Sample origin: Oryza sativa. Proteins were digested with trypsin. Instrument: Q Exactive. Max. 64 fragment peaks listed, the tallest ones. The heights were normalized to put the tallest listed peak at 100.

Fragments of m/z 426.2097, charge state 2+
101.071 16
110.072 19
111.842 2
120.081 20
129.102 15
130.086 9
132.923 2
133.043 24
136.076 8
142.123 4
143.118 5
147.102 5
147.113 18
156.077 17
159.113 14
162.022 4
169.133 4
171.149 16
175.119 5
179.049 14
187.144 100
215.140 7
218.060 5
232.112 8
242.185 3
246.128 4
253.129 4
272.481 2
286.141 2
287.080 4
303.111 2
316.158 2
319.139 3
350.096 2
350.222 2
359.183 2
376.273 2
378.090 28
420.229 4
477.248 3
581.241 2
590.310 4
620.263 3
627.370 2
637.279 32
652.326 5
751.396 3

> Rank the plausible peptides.
TIC[Carbamidomethyl]GC[Carbamidomethyl]LK
Assignment confidence: highly likely
Competing matches: none in contention

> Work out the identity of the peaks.
* 147.113 = y1
* 420.229 = y3
* 477.248 = y4
* 637.279 = y5
* 319.139 = y5(2+)
* 215.140 = b2
* 129.102 = y1-H2O
* 130.086 = y1-NH3
* 242.185 = y2-H2O
* 620.263 = y5-NH3
* 187.144 = a2
* 378.090 = C[Carbamidomethyl]GC[Carbamidomethyl] internal
* 133.043 = immonium C(cam)

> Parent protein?
Non-specific lipid-transfer protein (Os01g0822900, A0A8J8Y712), residues 74 to 80.